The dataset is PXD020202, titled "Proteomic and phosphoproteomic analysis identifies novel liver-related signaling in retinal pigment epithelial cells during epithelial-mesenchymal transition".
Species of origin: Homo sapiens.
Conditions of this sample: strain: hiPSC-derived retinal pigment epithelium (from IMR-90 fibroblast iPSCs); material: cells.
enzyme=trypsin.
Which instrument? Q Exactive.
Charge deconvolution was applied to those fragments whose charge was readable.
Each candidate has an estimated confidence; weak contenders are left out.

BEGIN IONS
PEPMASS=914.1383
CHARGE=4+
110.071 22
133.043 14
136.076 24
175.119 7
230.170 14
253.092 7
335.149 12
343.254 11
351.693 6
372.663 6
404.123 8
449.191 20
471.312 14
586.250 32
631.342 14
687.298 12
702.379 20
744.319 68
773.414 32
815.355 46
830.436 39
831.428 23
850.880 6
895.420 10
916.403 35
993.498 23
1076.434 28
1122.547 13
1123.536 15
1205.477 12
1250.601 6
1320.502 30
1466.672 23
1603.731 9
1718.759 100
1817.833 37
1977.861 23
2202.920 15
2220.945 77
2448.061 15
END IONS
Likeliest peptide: [TMT6plex]-IQC[Carbamidomethyl]AAGYEQSEHN[Deamidated]VC[Carbamidomethyl]QDIDEC[Carbamidomethyl]TAGTHNC[Carbamidomethyl]R - favoured, 65%; else [TMT6plex]-IQC[Carbamidomethyl]AAGYEQSEHNVC[Carbamidomethyl]QDIDEC[Carbamidomethyl]TAGTHNC[Carbamidomethyl]R as its M+1 isotope - outside chance, 30%
Precursor neutral mass: 3652.524 Da
Assignments under the best match: b13+ at 1718.759 | b17+ at 2220.945 | y6+ at 744.319 | y7+ at 815.355 | b6+ at 830.436 | b14+ at 1817.833 | y8+ at 916.403 | y4+ at 586.250 | b5+ at 773.414 | y11+ at 1320.502 | y9+ at 1076.434 | immonium Y at 136.076 | b7+ at 993.498 | b11+ at 1466.672 | b15+ at 1977.861 | immonium H at 110.071 | b4+ at 702.379 | y3+ at 449.191 | b17-H2O+ at 2202.920 | b3+ at 631.342 | immonium C(cam) at 133.043 | intact tag at 230.170 | b2+ at 471.312 | b8+ at 1122.547 | y10+ at 1205.477 | y2+ at 335.149 | y5+ at 687.298 | b1+ at 343.254 | b12+ at 1603.731 | internal C[Carbamidomethyl]QD at 404.123 | internal HN[Deamidated] at 253.092 | y1+ at 175.119 | y6++ at 372.663 | b13-H2O++ at 850.880 | b9+ at 1250.601